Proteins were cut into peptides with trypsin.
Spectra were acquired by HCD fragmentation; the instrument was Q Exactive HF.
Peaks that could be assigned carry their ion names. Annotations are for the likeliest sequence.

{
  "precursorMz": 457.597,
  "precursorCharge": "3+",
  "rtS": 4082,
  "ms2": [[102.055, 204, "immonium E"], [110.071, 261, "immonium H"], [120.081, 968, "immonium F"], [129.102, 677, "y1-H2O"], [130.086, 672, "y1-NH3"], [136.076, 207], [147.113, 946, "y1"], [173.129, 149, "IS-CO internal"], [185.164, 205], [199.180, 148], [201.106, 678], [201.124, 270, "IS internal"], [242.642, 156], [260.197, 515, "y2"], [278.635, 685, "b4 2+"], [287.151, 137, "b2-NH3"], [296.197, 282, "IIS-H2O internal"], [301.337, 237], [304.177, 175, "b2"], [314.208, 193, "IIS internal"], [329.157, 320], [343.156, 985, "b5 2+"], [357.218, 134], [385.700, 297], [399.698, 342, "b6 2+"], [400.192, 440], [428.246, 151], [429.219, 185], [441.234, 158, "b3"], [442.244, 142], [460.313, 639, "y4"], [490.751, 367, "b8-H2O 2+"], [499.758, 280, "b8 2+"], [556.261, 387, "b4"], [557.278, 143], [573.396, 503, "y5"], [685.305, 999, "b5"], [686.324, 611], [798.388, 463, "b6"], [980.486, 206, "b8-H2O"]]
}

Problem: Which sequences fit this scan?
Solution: FRHDEIISLLK
Estimated confidence: 99%

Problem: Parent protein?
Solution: Glutamate receptor-interacting protein 1 (Grip1, Q925T6), residues 112 to 122.

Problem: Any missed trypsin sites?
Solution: It contains 1, located after R2.